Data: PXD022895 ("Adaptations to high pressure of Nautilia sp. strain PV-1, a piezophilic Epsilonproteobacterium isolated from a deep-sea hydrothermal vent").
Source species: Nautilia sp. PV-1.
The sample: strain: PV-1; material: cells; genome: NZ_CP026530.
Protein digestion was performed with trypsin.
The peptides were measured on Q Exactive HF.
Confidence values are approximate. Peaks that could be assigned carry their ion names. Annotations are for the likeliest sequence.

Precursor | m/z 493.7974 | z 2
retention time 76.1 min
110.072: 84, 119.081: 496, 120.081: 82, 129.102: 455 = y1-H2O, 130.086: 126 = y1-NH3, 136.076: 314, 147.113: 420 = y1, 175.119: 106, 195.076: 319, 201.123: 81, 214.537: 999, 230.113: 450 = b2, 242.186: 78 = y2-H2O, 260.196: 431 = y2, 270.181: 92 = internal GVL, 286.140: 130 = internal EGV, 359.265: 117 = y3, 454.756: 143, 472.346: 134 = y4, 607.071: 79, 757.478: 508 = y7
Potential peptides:
- TQEGVLVLK	0.99
Modifications: none | Formula: C44H79N11O14 | Share of listed intensity explained: 52% | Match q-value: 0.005 | Protein match: Alkyl hydroperoxide reductase C (NAMH_0546, B9L8K4) | Protein positions: 29-37 | Neutral mass: 985.580 Da